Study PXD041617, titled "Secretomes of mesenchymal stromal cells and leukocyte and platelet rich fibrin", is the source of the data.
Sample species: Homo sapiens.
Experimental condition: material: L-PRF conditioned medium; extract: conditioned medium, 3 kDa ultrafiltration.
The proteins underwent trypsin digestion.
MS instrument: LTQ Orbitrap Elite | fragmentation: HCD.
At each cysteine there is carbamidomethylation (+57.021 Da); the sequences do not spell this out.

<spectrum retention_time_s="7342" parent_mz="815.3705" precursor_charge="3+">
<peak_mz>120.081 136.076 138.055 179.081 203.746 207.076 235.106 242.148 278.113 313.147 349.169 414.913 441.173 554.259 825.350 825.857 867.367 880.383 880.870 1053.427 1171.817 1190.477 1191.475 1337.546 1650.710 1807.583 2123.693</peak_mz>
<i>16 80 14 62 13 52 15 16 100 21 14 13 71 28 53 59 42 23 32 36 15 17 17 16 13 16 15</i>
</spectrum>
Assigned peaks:
349.169	y3
867.367	y7
1053.427	y9
1190.477	y10
1337.546	y11
825.350	y14^2+
207.076	b1
278.113	b2
441.173	b3
554.259	b4
880.383	y15-H2O^2+
880.870	y15-NH3^2+
179.081	a1
235.106	internal-AY
242.148	internal-LQ
313.147	internal-QPS
120.081	imm(F)
136.076	imm(Y)
825.857	y14^2+ 13C
1191.475	y10 13C
Top hit: (+43.01)-YAYLLQPSQFHGEPCNFSDK
How sure: 90%
Modified residues: carbamylation on the N-terminus; Formula: C110H154N28O34S; Intensity explained: 89%; Taxon: Homo sapiens; Measured neutral mass: 2443.090 Da